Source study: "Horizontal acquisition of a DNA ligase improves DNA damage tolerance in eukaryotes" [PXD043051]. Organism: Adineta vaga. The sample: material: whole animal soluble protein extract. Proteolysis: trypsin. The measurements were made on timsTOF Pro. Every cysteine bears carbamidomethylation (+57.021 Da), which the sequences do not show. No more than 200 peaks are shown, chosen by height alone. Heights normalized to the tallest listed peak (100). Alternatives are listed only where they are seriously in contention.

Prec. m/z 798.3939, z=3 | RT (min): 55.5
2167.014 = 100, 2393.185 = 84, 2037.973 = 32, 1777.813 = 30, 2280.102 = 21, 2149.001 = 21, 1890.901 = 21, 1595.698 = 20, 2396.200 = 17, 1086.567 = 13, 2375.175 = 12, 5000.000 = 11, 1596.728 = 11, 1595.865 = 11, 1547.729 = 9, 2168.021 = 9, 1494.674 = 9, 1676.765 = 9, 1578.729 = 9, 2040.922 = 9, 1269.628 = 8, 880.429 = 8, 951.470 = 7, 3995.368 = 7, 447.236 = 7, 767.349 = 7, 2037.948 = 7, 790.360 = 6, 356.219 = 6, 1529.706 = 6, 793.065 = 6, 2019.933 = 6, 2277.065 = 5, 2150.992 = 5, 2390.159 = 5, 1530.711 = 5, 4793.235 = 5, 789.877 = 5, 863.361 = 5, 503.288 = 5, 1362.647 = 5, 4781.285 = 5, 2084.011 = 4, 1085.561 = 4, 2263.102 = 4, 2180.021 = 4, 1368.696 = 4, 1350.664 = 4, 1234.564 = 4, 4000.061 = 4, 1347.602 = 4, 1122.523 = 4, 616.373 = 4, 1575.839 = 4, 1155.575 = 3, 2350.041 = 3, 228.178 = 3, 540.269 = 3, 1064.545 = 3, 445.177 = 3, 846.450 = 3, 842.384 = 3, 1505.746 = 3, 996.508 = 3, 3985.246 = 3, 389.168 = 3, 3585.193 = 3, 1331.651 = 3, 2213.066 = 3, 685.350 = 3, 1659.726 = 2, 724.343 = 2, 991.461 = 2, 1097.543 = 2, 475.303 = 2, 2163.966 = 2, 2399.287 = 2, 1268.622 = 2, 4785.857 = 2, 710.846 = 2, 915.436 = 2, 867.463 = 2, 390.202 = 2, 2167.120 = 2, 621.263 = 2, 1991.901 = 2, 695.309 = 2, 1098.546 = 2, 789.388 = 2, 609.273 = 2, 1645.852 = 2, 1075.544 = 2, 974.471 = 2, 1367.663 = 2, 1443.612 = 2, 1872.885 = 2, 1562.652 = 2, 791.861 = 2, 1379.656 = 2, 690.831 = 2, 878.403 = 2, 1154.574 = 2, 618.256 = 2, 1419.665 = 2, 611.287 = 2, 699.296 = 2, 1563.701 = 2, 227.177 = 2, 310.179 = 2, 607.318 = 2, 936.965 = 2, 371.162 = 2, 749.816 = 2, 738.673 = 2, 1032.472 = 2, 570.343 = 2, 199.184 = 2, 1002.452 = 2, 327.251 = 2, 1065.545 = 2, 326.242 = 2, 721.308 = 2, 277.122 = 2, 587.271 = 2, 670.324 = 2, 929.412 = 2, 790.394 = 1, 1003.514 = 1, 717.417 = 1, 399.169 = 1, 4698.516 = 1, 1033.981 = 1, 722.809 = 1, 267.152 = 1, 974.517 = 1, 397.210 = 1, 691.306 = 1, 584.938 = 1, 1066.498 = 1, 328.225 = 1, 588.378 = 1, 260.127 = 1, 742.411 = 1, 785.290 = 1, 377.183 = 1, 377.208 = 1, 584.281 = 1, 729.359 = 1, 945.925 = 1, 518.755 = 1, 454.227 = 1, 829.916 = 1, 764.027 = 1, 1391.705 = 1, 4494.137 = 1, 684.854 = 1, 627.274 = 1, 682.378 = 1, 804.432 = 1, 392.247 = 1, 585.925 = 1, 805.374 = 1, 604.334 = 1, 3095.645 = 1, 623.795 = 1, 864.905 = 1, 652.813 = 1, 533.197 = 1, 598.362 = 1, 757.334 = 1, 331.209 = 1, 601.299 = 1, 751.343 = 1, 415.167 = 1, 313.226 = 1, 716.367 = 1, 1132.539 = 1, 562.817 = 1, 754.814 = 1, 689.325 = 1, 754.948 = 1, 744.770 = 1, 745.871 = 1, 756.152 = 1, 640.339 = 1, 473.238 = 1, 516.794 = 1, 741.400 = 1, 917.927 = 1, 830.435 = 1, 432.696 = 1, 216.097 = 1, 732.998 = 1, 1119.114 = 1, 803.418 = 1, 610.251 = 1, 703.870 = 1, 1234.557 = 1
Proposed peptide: LLEFLTEQGKNEKDWDHYK, very strong
Molecular formula: C109H161N27O34
Precursor error: -4.2 ppm
Matched intensity: 46%
Precursor neutral mass: 2392.160 Da
Explained peaks: 310.179 [y2], 447.236 [y3], 991.461 [y7], 1234.557 [y9], 1362.647 [y10], 1419.665 [y11], 1547.729 [y12], 1676.765 [y13], 1777.813 [y14], 1890.901 [y15], 2037.973 [y16], 2167.014 [y17], 2280.102 [y18], 227.177 [b2], 356.219 [b3], 503.288 [b4], 616.373 [b5], 717.417 [b6], 974.517 [b8], 1645.852 [b14], 2084.011 [b17], 1529.706 [y12-H2O], 1872.885 [y15-H2O], 2149.001 [y17-H2O], 598.362 [b5-H2O], 199.184 [a2], 328.225 [a3], 588.378 [a5], 2393.185 [precursor], 390.202 [internal LEF], 1530.711 [y12-H2O M+1], 2168.021 [y17 M+1]